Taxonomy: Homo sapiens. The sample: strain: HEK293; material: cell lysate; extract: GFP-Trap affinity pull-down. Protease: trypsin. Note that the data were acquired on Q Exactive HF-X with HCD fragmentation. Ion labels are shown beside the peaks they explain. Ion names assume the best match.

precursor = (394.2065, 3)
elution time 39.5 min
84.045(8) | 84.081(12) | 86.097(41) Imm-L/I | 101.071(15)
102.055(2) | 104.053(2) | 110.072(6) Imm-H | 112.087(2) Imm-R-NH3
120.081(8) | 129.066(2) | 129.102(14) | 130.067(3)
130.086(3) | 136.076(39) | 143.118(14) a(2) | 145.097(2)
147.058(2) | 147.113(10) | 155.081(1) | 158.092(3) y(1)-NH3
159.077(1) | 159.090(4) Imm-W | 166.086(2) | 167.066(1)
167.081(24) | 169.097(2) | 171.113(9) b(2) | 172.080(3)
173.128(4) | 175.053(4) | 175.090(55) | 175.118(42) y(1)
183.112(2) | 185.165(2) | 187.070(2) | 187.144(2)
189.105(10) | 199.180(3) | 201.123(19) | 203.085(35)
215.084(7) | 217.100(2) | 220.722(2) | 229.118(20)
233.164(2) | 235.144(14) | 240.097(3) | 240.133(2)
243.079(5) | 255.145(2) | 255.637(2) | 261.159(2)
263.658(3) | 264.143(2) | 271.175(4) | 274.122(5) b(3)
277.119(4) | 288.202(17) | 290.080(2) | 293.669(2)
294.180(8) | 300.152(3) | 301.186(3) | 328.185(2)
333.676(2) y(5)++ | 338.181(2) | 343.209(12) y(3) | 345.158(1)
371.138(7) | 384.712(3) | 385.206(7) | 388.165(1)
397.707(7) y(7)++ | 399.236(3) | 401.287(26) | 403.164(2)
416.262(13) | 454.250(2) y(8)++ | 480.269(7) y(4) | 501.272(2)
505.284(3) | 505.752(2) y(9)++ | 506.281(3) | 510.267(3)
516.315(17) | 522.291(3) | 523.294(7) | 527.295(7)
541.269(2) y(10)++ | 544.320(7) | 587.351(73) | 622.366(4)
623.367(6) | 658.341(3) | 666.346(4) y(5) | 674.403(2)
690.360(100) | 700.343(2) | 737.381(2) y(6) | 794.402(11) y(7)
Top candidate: VACIGAWHPAR, almost certain
Mods: none; Molecular formula: C53H81N17O12S; Calculated monoisotopic mass: 1179.5971 Da; Mass error: +0.5 ppm; Intensity explained: 20%; Cleavages seen: 9 of 10; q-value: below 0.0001